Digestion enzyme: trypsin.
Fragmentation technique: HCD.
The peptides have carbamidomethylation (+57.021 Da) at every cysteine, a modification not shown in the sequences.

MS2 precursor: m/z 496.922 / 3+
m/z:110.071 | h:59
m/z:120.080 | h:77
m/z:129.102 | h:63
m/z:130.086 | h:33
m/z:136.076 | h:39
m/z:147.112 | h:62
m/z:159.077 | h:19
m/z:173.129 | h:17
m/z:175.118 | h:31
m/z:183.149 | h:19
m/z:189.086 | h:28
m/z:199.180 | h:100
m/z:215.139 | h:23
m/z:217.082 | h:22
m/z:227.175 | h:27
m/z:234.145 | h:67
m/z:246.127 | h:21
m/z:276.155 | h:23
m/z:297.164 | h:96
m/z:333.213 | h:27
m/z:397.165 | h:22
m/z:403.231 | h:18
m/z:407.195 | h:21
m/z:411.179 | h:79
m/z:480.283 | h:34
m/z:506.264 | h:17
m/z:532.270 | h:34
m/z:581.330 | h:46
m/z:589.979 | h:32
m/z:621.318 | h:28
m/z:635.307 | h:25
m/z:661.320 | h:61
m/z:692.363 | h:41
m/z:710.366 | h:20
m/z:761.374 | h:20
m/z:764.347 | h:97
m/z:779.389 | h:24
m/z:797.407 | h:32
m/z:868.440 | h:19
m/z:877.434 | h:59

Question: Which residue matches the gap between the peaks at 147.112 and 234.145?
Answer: Gap: 87.033 | Match: serine (S) | Residue mass: 87.032

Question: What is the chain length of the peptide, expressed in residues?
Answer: The peptide is 13 residues long.

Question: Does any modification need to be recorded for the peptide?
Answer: None to report.

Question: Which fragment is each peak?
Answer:
* 147.112 = y_1
* 234.145 = y_2
* 333.213 = y_3
* 480.283 = y_4
* 581.330 = y_5
* 710.366 = y_6
* 797.407 = y_7
* 868.440 = y_8
* 411.179 = b_3
* 621.318 = b_5
* 692.363 = b_6
* 779.389 = b_7
* 129.102 = y_1-H2O
* 130.086 = y_1-NH3
* 761.374 = b_7-H2O
* 246.127 = a_2
* 159.077 = AS internal
* 189.086 = SE-CO internal
* 217.082 = SE internal
* 110.071 = immonium H
* 120.080 = immonium F

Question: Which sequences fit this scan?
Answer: CLHPLASETFVSK
Probability correct: 0.99
Other contenders: -

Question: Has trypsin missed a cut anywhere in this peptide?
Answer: Zero.

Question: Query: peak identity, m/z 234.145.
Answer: That peak, m/z 234.145, is y_2: the last 2 residues (SK), charge 1+.

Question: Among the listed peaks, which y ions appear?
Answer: y1, y2, y3, y4, y5, y6, y7 and y8.

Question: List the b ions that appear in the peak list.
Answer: b3, b5, b6 and b7.